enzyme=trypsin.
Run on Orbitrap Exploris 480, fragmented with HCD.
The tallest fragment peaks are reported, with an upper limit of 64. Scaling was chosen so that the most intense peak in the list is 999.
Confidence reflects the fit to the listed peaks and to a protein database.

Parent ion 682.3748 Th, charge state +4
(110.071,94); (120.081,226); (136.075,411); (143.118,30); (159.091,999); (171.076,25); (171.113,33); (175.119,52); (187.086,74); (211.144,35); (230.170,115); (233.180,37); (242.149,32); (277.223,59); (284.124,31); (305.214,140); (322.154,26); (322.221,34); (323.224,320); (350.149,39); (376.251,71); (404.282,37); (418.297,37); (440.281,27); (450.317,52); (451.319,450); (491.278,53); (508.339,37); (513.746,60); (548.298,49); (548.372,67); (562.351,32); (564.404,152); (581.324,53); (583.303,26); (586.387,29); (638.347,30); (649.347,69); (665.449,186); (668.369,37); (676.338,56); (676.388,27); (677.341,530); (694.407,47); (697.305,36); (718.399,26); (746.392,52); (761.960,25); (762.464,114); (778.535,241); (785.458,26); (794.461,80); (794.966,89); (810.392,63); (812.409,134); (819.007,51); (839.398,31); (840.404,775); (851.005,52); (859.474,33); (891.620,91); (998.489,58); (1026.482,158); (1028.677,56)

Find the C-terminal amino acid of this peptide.
Lysine (K).

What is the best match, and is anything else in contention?
* (+304.21)-ADGEYWLGLQNM(+15.99)HLLTLK(+304.21) (0.99)

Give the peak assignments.
110.071 [immonium H], 136.075 [immonium Y], 143.118 [LG-CO internal], 159.091 [immonium W], 171.113 [LG internal], 242.149 [LQ internal], 305.214 [whole tag], 322.154 [YW-CO internal], 350.149 [YW internal], 376.251 [b1+], 451.319 [y1+], 491.278 [b2+], 548.298 [b3+], 564.404 [y2+], 649.347 [a4+], 665.449 [y3+], 677.341 [b4+], 762.464 [y11-CH4SO++], 778.535 [y4+], 785.458 [y11-H2O++], 794.461 [y11++], 794.966 [y11++ M+1], 812.409 [a5+], 819.007 [y12-CH4SO++], 840.404 [b5+], 851.005 [y12++], 891.620 [y5+], 998.489 [a6+], 1026.482 [b6+], 1028.677 [y6+]

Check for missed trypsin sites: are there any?
None were missed.

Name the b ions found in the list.
b1, b2, b3, b4, b5 and b6.